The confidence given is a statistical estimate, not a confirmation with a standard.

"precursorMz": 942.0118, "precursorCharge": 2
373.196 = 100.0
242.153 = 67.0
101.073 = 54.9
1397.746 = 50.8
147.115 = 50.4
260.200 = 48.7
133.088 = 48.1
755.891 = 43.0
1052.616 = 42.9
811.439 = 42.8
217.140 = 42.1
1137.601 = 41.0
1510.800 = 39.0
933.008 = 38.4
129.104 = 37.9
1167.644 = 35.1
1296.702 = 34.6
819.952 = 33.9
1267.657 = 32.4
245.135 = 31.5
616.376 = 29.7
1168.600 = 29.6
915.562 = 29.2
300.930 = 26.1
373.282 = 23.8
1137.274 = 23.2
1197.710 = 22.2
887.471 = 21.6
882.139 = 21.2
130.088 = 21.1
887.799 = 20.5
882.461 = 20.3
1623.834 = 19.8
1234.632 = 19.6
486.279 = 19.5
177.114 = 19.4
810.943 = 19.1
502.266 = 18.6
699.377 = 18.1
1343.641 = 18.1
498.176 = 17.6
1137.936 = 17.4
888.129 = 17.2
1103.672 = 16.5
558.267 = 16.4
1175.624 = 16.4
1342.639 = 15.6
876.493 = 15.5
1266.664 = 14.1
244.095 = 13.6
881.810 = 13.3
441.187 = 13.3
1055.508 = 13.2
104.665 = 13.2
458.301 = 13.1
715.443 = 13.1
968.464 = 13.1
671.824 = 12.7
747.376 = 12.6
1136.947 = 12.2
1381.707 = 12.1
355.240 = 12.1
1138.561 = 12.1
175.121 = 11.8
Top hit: MLQLTEDHSLVNELLK
Estimated confidence: secure, 99%
PTMs: none
Error: +11.7 ppm
Matched intensity: 62%
Backbone bonds with an ion: 15 of 15
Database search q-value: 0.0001
Organism: Carnobacterium divergens
Precursor neutral mass: 1882.009 Da
Stretches of unproven order: none
Peak labels: 101.073 = immonium Q | 129.104 = y1-H2O | 130.088 = y1-NH3 | 147.115 = y1 | 217.140 = a2 | 242.153 = LQ internal | 244.095 = NE internal | 245.135 = b2 | 260.200 = y2 | 355.240 = LQL internal | 373.196 = b3 | 373.282 = y3 | 486.279 = b4 | 616.376 = y5 | 699.377 = y12++ | 715.443 = y6 | 810.943 = y14-H2O++ | 811.439 = y14-NH3++ | 819.952 = y14++ | 876.493 = y15++ | 915.562 = y8 | 933.008 = prec-H2O++ | 968.464 = b8 | 1052.616 = y9 | 1055.508 = b9 | 1167.644 = y10 | 1168.600 = b10 | 1267.657 = b11 | 1296.702 = y11 | 1381.707 = b12 | 1397.746 = y12 | 1623.834 = b14

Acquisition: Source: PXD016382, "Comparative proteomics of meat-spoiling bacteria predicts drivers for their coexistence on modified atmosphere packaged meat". Recorded for this sample: material: bacterial cells; medium: meat simulation medium; time: exponential growth phase. The peptides result from digestion with trypsin. Fragmentation by HCD; spectra measured on Q Exactive HF-X.